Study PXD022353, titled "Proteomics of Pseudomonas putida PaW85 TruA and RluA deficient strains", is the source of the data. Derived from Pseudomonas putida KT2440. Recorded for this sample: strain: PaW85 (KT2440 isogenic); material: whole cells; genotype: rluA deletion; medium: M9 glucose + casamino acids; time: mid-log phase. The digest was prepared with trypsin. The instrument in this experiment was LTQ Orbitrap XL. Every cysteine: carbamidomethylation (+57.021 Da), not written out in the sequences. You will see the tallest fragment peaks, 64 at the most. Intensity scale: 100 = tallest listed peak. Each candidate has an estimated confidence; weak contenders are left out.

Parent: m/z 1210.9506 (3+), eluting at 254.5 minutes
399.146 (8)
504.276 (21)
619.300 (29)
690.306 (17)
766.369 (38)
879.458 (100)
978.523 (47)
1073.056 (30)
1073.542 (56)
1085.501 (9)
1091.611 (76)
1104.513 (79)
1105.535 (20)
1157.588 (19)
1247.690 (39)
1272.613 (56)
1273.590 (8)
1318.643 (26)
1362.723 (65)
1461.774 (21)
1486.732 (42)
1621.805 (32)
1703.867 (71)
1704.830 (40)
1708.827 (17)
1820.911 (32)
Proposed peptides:
1. TIPGEDYKVSLDPAPQVAQCVDGVLVLFDTQQK [45%]
2. TLPGEDYKVSLDPAPQVAQCVDGVLVLFDTQQK [45%]
The sequence fits with Ile and with Leu.
Assigned peaks (first sequence): int(PGED) = 399.146, y4 = 504.276, y5 = 619.300, int(PGEDYK) = 690.306, y6 = 766.369, y7 = 879.458, y8 = 978.523, y19 2+ = 1073.056, b20 2+ = 1085.501, y9 = 1091.611, y11 = 1247.690, b12 = 1318.643, y12 = 1362.723, y13 = 1461.774, b14 = 1486.732, y14 = 1621.805, y31 2+ = 1708.827, y16 = 1820.911